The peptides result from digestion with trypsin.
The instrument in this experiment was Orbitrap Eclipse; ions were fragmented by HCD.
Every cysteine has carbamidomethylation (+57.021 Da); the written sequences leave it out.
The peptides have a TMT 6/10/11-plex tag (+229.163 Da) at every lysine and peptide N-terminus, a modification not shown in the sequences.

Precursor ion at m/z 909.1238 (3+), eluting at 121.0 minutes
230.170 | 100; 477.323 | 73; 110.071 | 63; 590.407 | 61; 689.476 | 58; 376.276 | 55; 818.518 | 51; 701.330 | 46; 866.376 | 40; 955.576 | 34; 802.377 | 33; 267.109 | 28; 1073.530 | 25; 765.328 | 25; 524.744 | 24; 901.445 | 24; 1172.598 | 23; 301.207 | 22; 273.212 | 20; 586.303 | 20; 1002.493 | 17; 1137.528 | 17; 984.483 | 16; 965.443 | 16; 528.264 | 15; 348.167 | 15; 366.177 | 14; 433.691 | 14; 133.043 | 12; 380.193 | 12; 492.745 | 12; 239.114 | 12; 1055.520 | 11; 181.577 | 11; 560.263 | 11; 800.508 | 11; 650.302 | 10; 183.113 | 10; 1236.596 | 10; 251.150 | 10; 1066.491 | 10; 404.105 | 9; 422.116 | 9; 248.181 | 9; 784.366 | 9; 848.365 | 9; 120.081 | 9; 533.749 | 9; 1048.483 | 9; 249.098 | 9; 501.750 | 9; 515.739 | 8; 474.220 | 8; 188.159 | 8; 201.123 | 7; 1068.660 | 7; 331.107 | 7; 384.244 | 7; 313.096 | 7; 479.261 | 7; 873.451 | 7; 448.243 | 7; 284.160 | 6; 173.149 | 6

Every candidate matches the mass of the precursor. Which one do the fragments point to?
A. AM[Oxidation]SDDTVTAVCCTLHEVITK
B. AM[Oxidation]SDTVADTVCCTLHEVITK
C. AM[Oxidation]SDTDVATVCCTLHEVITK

AM[Oxidation]SDDTVTAVCCTLHEVITK, candidate A. b and y ions that find a matching peak: 16 for A, 12 for B and 14 for C.

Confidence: 99%
Labelled peaks:
230.170  cleaved tag
477.323  y2
110.071  H immonium
590.407  y3
689.476  y4
376.276  y1
818.518  y5
701.330  b5-CH4SO
866.376  b6
955.576  y6
802.377  b6-CH4SO
267.109  internal HE
1073.530  b9-CH4SO
765.328  b5
901.445  b7-CH4SO
1172.598  b10-CH4SO
301.207  b1
273.212  a1
586.303  b4-CH4SO
1002.493  b8-CH4SO
1137.528  b9
965.443  b7
348.167  internal HEV-H2O
366.177  internal HEV
133.043  C(cam) immonium
380.193  internal LHE
239.114  internal HE-CO
800.508  y5-H2O
650.302  b4
183.113  internal TV-H2O
1236.596  b10
251.150  internal LH
1066.491  b8
404.105  internal CCT-H2O
422.116  internal CCT
848.365  b6-H2O
1048.483  b8-H2O
249.098  internal HE-H2O
201.123  internal TV
1068.660  y7
384.244  b2-CH4SO
479.261  internal LHEV
448.243  b2